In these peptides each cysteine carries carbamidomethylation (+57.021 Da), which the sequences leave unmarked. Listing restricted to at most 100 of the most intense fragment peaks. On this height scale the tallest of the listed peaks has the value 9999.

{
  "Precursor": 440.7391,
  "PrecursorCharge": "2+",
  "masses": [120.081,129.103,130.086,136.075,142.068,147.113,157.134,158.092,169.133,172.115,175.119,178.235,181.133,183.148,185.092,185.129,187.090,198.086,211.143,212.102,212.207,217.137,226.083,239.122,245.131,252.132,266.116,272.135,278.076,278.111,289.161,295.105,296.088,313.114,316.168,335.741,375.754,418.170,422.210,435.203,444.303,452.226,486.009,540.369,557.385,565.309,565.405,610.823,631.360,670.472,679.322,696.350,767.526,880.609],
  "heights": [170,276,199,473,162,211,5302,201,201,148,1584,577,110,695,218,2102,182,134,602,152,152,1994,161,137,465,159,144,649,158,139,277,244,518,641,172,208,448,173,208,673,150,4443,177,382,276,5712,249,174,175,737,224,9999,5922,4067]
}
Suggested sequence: ALMIYNR 98%
Modifications: none
Chemical formula: C39H65N11O10S
Monoisotopic mass: 879.4637 Da
Precursor mass error: -0.0 ppm
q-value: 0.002
Protein's organism: Trichoplusia ni
Labelled peaks: Imm-Y at 136.08 | a2 at 157.13 | y1-17 at 158.09 | y1 at 175.12 | b2 at 185.13 | int. LM-28 at 217.14 | int. LM at 245.13 | y2-17 at 272.14 | int. YN at 278.11 | y2 at 289.16 | b3 at 316.17 | y3-17 at 435.20 | y3 at 452.23 | y4 at 565.31 | y5-17 at 679.32 | y5 at 696.35

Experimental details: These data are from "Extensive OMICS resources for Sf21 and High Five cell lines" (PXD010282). Species listed for the study: Spodoptera frugiperda and Trichoplusia ni. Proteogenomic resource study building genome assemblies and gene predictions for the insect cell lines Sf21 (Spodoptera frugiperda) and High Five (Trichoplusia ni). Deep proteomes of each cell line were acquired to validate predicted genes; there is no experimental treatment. Proteins were digested with trypsin. Fragments with a clear isotope pattern were recalculated as singly charged ions.